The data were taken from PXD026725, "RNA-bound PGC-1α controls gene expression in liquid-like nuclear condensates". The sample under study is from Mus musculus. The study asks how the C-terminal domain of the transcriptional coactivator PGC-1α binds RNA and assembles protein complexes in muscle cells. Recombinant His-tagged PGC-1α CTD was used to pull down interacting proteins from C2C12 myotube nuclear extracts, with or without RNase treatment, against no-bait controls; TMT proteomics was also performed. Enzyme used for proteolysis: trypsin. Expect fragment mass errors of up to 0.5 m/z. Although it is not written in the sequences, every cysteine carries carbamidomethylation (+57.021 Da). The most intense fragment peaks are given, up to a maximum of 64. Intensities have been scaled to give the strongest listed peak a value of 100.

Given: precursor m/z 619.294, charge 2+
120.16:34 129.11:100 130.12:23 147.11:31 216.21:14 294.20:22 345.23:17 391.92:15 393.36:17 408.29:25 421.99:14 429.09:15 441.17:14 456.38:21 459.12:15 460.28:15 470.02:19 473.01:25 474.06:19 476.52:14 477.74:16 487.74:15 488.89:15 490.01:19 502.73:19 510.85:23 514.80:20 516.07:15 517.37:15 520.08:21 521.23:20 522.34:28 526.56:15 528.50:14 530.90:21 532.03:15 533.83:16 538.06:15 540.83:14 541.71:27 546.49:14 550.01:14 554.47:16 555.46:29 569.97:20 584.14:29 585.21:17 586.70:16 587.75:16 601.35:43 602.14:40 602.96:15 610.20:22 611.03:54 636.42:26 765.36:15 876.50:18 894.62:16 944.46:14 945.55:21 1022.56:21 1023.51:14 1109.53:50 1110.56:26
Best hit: KSEQENNNFK
Estimated confidence: 0.99
Next best: n/a
PTMs: none
Calculated mass: 1236.5735 Da
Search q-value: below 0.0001
Source protein: Microtubule-associated protein (Map4, A0A0G2JFH2)
Position in protein: 782-791
Species: Mus musculus
Neutral mass: 1236.573 Da
Labelled peaks: 129.11 (y1-H2O), 1109.53 (y9), 120.16 (immonium F), 147.11 (y1), 555.46 (y9 2+), 522.34 (y4), 636.42 (y5), 1110.56 (y9 iso1), 408.29 (y3), 610.20 (parent-H2O 2+), 294.20 (y2), 1022.56 (y8), 345.23 (b3), 765.36 (y6), 216.21 (b2), 1023.51 (y8 iso1), 944.46 (b8)